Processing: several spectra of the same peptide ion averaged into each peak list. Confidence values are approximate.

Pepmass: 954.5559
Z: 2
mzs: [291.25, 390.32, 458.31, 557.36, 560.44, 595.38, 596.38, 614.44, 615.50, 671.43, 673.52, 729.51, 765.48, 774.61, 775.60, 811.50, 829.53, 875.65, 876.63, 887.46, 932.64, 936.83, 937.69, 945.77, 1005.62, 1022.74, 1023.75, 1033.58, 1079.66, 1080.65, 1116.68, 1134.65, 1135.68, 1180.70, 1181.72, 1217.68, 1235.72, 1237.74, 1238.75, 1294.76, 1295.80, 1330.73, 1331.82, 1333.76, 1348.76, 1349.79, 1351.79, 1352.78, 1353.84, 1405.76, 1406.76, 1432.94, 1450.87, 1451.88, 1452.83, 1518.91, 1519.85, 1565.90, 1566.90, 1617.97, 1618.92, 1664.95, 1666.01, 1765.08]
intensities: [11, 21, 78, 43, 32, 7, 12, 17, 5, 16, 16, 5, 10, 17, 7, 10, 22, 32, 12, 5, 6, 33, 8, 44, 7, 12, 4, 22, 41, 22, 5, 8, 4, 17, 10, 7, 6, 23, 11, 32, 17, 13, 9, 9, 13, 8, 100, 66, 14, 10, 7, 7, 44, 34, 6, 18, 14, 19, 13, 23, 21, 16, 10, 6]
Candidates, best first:
#1 [iTRAQ4plex]-VVDVGGGTGFTTLGIVK[iTRAQ4plex] (confidence 0.99)
Monoisotopic mass: 1907.0971 Da
Bonds covered: 16 of 16
Taxon: Arabidopsis thaliana
Residues whose order the peaks leave open: none
Assigned peaks: 1351.79 -> y13+ | 458.31 -> b3+ | 1352.78 -> y13+ 13C | 945.77 -> p-H2O++ | 1450.87 -> y14+ | 557.36 -> b4+ | 1079.66 -> y9+ | 1451.88 -> y14+ 13C | 875.65 -> y7+ | 1294.76 -> y12+ | 560.44 -> y4+ | 1617.97 -> b16+ | 1237.74 -> y11+ | 1033.58 -> b10+ | 1080.65 -> y9+ 13C | 829.53 -> b8+ | 1618.92 -> b16+ 13C | 390.32 -> y2+ | 1565.90 -> y15+ | 1518.91 -> b15+ | 614.44 -> b5+ | 1180.70 -> y10+ | 774.61 -> y6+ | 1295.80 -> y12+ 13C | 1664.95 -> y16+ | 673.52 -> y5+ | 671.43 -> b6+ | 1519.85 -> b15+ 13C | 1330.73 -> b13-H2O+ | 1566.90 -> y15+ 13C | 1348.76 -> b13+ | 1022.74 -> y8+ | 876.63 -> y7+ 13C | 596.38 -> b5-H2O+ | 1238.75 -> y11+ 13C | 291.25 -> y1+ | 1405.76 -> b14+ | 1666.01 -> y16+ 13C | 1181.72 -> y10+ 13C | 811.50 -> b8-H2O+ | 1333.76 -> y13-H2O+ | 1331.82 -> b13-H2O+ 13C | 1134.65 -> b11+ | 1349.79 -> b13+ 13C | 1406.76 -> b14+ 13C | 1217.68 -> b12-H2O+ | 775.60 -> y6+ 13C | 1432.94 -> y14-H2O+ | 1235.72 -> b12+ | 615.50 -> b5+ 13C | 1116.68 -> b11-H2O+ | 1023.75 -> y8+ 13C | 1135.68 -> b11+ 13C

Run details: The sample analysed here came from Arabidopsis thaliana. Peptide fragmentation: CID. Expect fragment mass errors of up to 0.5 m/z.